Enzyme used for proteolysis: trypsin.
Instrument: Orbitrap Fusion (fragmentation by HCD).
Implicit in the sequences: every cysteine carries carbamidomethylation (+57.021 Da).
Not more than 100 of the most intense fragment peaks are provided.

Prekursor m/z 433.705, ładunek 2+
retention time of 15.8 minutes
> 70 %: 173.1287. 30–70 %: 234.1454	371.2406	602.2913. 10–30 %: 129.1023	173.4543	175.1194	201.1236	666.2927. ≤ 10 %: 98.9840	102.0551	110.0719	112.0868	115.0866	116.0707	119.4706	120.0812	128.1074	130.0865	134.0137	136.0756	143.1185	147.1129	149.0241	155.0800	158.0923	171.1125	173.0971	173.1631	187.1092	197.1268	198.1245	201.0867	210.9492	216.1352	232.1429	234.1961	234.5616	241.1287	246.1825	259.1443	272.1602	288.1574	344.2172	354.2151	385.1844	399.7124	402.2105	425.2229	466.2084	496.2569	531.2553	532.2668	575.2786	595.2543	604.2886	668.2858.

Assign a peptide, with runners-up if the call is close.
SIAESM[Oxidation]GR
How sure: highly likely
Lower-ranked matches: none close

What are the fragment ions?
173.1287 = a2, 602.2913 = y6-CH4SO, 201.1236 = b2, 666.2927 = y6, 175.1194 = y1, 531.2553 = y5-CH4SO, 402.2105 = y4-CH4SO, 466.2084 = y4, 595.2543 = y5, 158.0923 = y1-NH3, 112.0868 = R-NH3 immonium, 272.1602 = b3, 102.0551 = E immonium, 232.1429 = y2

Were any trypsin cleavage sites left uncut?
None.

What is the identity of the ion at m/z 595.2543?
You are looking at y5 at m/z 595.2543, which corresponds to the last 5 residues (ESMGR), charge 1+.